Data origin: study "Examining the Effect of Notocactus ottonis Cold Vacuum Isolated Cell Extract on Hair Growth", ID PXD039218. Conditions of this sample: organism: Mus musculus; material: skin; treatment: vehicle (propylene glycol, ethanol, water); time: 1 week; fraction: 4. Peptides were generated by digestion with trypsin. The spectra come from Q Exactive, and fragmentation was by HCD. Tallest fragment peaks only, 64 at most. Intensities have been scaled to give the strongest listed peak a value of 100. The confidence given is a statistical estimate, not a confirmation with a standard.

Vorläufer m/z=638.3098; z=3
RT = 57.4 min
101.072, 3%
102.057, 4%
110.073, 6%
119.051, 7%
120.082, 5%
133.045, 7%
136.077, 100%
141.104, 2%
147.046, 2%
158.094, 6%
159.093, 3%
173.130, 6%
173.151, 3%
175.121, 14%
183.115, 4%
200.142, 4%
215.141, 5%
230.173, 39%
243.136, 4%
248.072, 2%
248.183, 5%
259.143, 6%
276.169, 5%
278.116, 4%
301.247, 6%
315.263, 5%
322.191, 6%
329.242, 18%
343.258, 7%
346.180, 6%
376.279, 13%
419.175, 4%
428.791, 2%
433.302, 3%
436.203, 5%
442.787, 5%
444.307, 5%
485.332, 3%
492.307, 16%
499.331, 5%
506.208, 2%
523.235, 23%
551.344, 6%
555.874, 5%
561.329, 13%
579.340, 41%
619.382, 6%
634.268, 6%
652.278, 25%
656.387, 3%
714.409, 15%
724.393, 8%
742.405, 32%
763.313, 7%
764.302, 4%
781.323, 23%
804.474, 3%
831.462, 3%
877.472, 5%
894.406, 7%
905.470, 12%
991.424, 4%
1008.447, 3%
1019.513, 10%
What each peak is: 175.121 = y1, 276.169 = y2, 436.203 = y3, 523.235 = y4, 652.278 = y5, 781.323 = y6, 894.406 = y7, 1008.447 = y8, 329.242 = b1, 492.307 = b2, 579.340 = b3, 742.405 = b4, 905.470 = b5, 1019.513 = b6, 158.094 = y1-NH3, 259.143 = y2-NH3, 419.175 = y3-NH3, 506.208 = y4-NH3, 634.268 = y5-H2O, 763.313 = y6-H2O, 764.302 = y6-NH3, 991.424 = y8-NH3, 561.329 = b3-H2O, 724.393 = b4-H2O, 301.247 = a1, 551.344 = a3, 714.409 = a4, 877.472 = a5, 215.141 = int. LE-CO, 243.136 = int. LE, 248.072 = int. SC[Carbamidomethyl], 278.116 = int. YN, 102.057 = imm E, 133.045 = imm C(cam), 136.077 = imm Y, 230.173 = cleaved tag
Assignment: [TMT6plex]-VYSYYNLEESC[Carbamidomethyl]TR, probability 99%
Mods: a TMT 6/10/11-plex tag on the N-terminus and carbamidomethylation on C11 | Calculated mass: 1911.8876 Da | Share of listed intensity explained: 79% | Bond coverage: 12 of 12 | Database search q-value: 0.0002 | From protein: Complement C3 (C3, P01027) | Protein positions: 1479-1491 | Precursor neutral mass: 1911.908 Da | Stretches of unproven order: none